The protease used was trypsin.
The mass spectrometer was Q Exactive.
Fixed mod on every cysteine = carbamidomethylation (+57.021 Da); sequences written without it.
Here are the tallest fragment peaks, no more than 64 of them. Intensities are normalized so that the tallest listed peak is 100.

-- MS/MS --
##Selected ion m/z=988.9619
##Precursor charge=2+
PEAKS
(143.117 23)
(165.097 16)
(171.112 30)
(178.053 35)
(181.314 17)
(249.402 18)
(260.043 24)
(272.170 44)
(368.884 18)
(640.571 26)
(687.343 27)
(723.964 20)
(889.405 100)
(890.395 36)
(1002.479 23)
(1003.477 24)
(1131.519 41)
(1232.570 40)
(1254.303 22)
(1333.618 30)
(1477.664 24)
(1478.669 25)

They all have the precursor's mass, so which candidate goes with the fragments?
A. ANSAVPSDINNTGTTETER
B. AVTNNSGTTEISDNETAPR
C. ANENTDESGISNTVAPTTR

AVTNNSGTTEISDNETAPR, candidate B. A count of matched b and y ions gives 0 for A, 9 for B and 0 for C.

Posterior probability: 99%
Interpreted peaks: 143.12 -> a2; 171.11 -> b2; 272.17 -> y2; 687.34 -> y6; 889.41 -> y8; 1002.48 -> y9; 1003.48 -> y9 13C; 1131.52 -> y10; 1232.57 -> y11; 1333.62 -> y12; 1477.66 -> y14; 1478.67 -> y14 13C